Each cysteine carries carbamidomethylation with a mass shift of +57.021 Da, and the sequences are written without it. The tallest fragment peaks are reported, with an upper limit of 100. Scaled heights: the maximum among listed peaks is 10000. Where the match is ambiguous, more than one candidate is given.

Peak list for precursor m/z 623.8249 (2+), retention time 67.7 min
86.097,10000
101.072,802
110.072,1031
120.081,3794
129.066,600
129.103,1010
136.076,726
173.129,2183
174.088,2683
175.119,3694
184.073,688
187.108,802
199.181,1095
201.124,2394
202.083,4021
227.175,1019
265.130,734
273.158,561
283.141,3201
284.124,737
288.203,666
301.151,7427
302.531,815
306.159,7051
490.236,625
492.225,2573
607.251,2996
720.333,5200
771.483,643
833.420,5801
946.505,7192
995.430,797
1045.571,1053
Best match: NSVLLIDADMR 99%
Formula: C52H91N15O18S | Monoisotopic mass: 1245.6387 Da | Precursor error: -2.8 ppm | Intensity explained: 80% | Stretches of unproven order: N1-S2, A8-D9
Peaks accounted for: imm L/I (86.10), a2 (174.09), y1 (175.12), b2-H2O (184.07), int SV (187.11), int LL-CO (199.18), b2 (202.08), int LL (227.18), a3 (273.16), b3-H2O (283.14), b3-NH3 (284.12), b3 (301.15), y2 (306.16), y4 (492.23), y5 (607.25), y6 (720.33), y7 (833.42), y8 (946.51), y9 (1045.57)

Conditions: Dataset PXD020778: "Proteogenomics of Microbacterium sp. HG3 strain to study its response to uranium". Organism of origin: Microbacterium sp. Experimental condition: strain: HG3. The digestion used trypsin. These spectra were measured on Q Exactive HF.